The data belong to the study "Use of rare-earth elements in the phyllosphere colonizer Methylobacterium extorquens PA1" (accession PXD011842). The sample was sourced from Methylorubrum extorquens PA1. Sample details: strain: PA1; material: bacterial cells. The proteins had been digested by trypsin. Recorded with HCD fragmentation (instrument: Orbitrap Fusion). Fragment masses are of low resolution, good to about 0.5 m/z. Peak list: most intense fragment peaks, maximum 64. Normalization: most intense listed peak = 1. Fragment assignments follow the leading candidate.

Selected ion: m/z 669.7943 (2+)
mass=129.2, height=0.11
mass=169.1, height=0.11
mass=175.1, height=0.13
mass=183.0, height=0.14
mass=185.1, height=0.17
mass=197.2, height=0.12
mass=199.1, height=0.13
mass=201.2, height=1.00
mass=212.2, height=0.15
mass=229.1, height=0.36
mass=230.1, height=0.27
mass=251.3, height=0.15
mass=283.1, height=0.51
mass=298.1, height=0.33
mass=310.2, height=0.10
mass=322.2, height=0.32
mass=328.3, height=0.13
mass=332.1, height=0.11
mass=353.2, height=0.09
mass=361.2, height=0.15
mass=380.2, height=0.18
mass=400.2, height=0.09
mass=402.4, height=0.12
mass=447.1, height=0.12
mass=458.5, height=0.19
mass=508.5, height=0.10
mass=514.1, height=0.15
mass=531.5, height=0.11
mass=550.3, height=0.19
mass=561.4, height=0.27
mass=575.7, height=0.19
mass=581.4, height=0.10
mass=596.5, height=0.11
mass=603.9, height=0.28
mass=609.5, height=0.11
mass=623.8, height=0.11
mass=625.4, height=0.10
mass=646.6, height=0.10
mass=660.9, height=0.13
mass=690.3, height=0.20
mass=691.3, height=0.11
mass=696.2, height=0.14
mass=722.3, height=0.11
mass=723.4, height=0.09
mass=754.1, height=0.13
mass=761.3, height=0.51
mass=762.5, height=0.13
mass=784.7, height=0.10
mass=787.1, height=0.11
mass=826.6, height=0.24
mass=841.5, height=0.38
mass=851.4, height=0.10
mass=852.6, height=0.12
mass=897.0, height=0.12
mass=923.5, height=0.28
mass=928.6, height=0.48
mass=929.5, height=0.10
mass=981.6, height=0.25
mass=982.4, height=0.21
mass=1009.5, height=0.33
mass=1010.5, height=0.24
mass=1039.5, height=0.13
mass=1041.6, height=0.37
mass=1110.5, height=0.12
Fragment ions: y1 +R (175.1); y3 +GE (361.2); y5 +EA (561.4); y6 +E (690.3); y7 +A (761.3); y9 +GY (981.6); y10 +E (1110.5); b2 +DL (229.1); a2 (201.2); a5 (550.3); precursor-H2O++ (660.9); y6 isotope (691.3)
Top hit: DLEGYAEEAGER
Reliability: 99%
Modifications: none | Calculated mass: 1337.5735 Da | Error: +0.4 ppm | Order taken from the database: D1-L2, G4-Y5, E8-A9, G10-E11